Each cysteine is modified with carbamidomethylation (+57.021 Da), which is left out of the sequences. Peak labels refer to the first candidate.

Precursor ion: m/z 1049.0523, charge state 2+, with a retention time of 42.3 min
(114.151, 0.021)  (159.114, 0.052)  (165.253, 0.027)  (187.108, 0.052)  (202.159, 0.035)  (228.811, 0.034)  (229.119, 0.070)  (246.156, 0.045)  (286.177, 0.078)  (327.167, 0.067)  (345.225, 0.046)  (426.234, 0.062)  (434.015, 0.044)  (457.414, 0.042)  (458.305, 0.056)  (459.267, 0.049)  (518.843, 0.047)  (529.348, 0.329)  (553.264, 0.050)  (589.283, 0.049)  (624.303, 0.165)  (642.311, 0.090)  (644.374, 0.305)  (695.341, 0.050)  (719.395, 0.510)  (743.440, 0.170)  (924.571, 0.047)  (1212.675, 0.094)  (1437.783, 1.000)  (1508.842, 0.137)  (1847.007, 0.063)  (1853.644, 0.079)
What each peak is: 159.114 -> a2; 187.108 -> b2; 229.119 -> VE internal; 246.156 -> y2; 286.177 -> b3; 345.225 -> y3; 458.305 -> y4; 529.348 -> y5; 589.283 -> b6; 642.311 -> b7-H2O; 644.374 -> y6; 719.395 -> y14²⁺; 743.440 -> y7; 1212.675 -> y11; 1437.783 -> y14
Candidates, best first:
- SVVESSAPGANNLQVN(+0.98)ALVAR, probability 99%
Molecular formula: C88H149N27O32
Theoretical neutral mass: 2096.0862 Da
Error: +1.8 ppm
Matched intensity: 74%
From protein: DNA-binding protein RFX5 (RFX5, P48382)
Protein positions: 308-328
Organism: Homo sapiens
Stretches of unproven order: S1-V2, E4-S6, P8-A10, N11-Q14, A20-R21

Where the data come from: Species sampled: Homo sapiens. Proteolytic enzyme: trypsin. How were the ions fragmented? By HCD.